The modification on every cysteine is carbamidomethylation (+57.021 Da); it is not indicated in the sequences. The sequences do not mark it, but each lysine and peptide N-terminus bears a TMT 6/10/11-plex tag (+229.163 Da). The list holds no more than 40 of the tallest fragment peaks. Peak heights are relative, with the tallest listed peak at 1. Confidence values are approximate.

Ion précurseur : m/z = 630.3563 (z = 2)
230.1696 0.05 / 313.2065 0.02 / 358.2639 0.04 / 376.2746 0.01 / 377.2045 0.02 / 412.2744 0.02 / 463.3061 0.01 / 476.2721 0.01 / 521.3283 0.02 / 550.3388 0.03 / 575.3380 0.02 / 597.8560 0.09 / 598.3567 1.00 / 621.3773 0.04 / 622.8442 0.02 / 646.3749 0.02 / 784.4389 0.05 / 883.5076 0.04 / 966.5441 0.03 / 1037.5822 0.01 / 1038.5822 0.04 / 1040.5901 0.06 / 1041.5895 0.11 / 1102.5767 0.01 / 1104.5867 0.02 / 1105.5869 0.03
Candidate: M[Oxidation]VYASSK - high
Mods: oxidation on M1; Formula: C50[13C]8H96N10[15N]2O16S; Mass error: -1.3 ppm; Share of listed intensity explained: 75%
What each peak is: 376.2746 is y1, 463.3061 is y2, 550.3388 is y3, 621.3773 is y4, 784.4389 is y5, 883.5076 is y6, 377.2045 is b1, 476.2721 is b2, 358.2639 is y1-H2O, 412.2744 is b2-CH4SO, 575.3380 is b3-CH4SO, 646.3749 is b4-CH4SO, 598.3567 is parent-CH4SO(2+), 230.1696 is tag ion

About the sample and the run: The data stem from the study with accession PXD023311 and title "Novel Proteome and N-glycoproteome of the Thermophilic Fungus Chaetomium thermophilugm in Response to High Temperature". Source species: Thermochaetoides thermophila. Experimental condition: strain: CGMCC 3.17990; material: mycelium; medium: CCM medium; time: 3 days growth; temperature: 30, 50 and 55 °C mixed in one TMT set; fraction: 14. Digested with trypsin. The spectra come from Q Exactive Plus, and fragmentation was by HCD.